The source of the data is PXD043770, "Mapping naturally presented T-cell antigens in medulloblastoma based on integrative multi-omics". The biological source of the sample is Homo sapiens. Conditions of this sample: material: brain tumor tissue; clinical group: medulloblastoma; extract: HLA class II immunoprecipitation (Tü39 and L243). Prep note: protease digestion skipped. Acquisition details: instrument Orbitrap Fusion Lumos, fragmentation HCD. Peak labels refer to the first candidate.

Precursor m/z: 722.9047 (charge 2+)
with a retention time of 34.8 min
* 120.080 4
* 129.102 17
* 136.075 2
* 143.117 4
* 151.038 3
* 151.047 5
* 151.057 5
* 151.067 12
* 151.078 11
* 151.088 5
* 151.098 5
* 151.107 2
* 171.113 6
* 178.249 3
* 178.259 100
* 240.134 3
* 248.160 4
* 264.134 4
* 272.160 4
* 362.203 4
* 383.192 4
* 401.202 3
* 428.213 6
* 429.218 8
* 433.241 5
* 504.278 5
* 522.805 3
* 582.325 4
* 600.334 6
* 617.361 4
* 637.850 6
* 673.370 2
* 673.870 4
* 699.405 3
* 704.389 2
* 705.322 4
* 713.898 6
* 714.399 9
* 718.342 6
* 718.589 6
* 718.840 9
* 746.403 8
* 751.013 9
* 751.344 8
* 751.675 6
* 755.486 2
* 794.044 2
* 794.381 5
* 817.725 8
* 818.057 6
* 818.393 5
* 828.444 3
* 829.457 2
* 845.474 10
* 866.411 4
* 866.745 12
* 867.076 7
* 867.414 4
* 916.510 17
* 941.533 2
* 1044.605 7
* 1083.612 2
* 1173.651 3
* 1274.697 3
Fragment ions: y1-H2O at 129.102, a2 at 143.117, b2 at 171.113, y2 at 248.160, b3 at 272.160, y3 at 362.203, b4-H2O at 383.192, b4 at 401.202, y4 at 433.241, y5 at 504.278, y10++ at 522.805, b6-H2O at 582.325, b6 at 600.334, y6 at 617.361, y12++ at 637.850, y13++ at 673.370, b7 at 699.405, prec-H2O++ at 713.898, prec-NH3++ at 714.399, y7 at 746.403, b8 at 828.444, y8 at 845.474, y9 at 916.510, b9 at 941.533, y10 at 1044.605, b11 at 1083.612, y11 at 1173.651, y12 at 1274.697
Potential peptides:
1) VATEKAVELAANTK	0.99
Calculated monoisotopic mass: 1443.7933 Da; Error: +1.1 ppm; Bonds covered: 12 of 13; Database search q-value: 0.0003; Protein match: Transketolase (TKT, P29401); Taxon: Homo sapiens; Neutral mass: 1443.795 Da; Order not shown by the fragments: T13-K14